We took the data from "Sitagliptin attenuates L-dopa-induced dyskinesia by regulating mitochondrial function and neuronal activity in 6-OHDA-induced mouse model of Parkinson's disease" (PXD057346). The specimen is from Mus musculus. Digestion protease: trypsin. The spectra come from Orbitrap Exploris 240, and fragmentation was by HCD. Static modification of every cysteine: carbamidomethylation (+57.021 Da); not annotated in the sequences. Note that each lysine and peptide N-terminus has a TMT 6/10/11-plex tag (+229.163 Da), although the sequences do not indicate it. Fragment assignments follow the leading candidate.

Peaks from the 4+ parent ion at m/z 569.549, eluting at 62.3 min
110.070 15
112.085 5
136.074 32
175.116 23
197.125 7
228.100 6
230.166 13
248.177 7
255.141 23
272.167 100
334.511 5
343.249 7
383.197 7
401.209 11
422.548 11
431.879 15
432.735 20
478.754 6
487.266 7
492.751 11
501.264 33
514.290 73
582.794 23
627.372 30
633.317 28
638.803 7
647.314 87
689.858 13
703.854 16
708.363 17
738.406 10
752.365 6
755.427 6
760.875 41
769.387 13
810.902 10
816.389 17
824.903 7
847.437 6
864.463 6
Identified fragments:
110.070,immonium H
112.085,immonium R-NH3
136.074,immonium Y
175.116,y1
230.166,cleaved tag
255.141,y2-NH3
272.167,y2
334.511,b6 3+
343.249,b1
383.197,y3-H2O
401.209,y3
431.879,b8 3+
432.735,b5 2+
492.751,b6-NH3 2+
501.264,b6 2+
514.290,y4
582.794,b7 2+
627.372,y5
638.803,b8-NH3 2+
647.314,b8 2+
703.854,b9 2+
708.363,b4
738.406,y6-NH3
752.365,b10-NH3 2+
755.427,y6
760.875,b10 2+
816.389,b11-NH3 2+
824.903,b11 2+
847.437,b5-NH3
864.463,b5
Plausible peptides:
1) LYSDRHYELNQLLEPR - high
PTMs: only the fixed ones
Matched intensity: 86%
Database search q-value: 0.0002
Protein: Nuclear pore complex protein Nup98-Nup96 (Nup98, Q6PFD9)
Organism: Mus musculus
Measured neutral mass: 2274.167 Da